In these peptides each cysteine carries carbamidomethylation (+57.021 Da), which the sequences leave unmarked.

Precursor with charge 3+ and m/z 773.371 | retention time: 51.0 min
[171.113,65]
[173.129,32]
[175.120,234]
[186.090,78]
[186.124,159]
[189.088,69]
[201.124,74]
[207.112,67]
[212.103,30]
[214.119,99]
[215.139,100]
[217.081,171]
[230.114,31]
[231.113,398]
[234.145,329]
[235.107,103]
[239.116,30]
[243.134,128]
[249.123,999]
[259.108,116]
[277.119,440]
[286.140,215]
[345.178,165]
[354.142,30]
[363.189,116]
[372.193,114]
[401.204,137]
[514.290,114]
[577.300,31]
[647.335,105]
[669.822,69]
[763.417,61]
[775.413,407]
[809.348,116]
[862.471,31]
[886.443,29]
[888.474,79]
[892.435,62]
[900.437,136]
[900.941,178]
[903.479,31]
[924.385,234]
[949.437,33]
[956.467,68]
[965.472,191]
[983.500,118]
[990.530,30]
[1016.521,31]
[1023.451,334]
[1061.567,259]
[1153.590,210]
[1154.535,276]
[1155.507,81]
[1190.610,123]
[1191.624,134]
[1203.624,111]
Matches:
#1 EFLESASTYHHQLQANVESK	fairly confident, 90%
Formula: C101H152N28O35
Matched intensity: 39%
Bonds covered: 8 of 19
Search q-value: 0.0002
Stretches of unproven order: E1-F2, L3-E4, S5-H10, L13-Q14, A15-V17, S19-K20
Fragment matches:
m/z 234.145: y2
m/z 249.123: a2
m/z 259.108: b2-H2O
m/z 277.119: b2
m/z 345.178: y3-H2O
m/z 363.189: y3
m/z 372.193: b3-H2O
m/z 401.204: internal LESA
m/z 577.300: y10²⁺
m/z 647.335: y6
m/z 888.474: y8
m/z 900.437: y16²⁺
m/z 900.941: y16²⁺ 13C
m/z 1016.521: y9
m/z 1153.590: y10

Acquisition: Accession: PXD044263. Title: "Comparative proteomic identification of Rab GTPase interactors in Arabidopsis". The biological source of the sample is Arabidopsis thaliana. Conditions of this sample: strain: Col-0; material: roots; treatment: naphthyl acetic acid; dose: 5 µM; time: 3 days after treatment (17 days growth); medium: 0.3x Murashige and Skoog, 1% sucrose, liquid; extract: anti-GFP co-immunoprecipitation of crosslinked microsomes. Proteins were subjected to digestion with trypsin. Note that the instrument was Q Exactive.